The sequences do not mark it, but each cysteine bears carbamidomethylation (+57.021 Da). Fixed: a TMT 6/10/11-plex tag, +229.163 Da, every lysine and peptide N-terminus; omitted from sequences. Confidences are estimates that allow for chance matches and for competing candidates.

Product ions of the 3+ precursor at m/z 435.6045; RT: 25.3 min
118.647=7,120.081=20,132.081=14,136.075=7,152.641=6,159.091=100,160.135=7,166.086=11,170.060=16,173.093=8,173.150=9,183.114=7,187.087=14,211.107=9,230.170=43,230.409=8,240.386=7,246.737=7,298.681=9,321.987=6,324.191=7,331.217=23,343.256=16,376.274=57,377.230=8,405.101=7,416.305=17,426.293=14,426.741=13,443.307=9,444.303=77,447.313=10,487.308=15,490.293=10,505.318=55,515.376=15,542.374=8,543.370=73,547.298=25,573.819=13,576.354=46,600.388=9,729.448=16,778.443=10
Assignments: 376.274 y1 +K; 505.318 y2 +E; 576.354 y3 +A; 331.217 b1 +T; 444.303 b2 +L; 543.370 b3 +V; 729.448 b4 +W; 487.308 y2-H2O; 426.293 b2-H2O; 416.305 a2; 515.376 a3; 159.091 immonium W; 230.170 tag ion
Likeliest peptide: TLVWAEK (very high, 99%)
Mods: only the fixed ones
Chemical formula: C56[13C]8H103N11[15N]2O15
Calculated mass: 1303.7906 Da
Precursor mass error: +0.8 ppm
Cleavages seen: 6 of 6
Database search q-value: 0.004
Observed mass: 1303.792 Da

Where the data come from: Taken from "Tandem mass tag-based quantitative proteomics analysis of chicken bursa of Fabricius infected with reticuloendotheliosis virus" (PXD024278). Derived from Gallus gallus. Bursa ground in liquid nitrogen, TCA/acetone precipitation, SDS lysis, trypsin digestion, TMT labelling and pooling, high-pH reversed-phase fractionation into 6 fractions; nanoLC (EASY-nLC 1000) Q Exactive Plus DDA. Conditions of this sample: strain: specific-pathogen-free chicken; material: bursa of Fabricius; fraction: 8. The digest was prepared with trypsin. Mass spectrometer Q Exactive Plus, fragmentation HCD.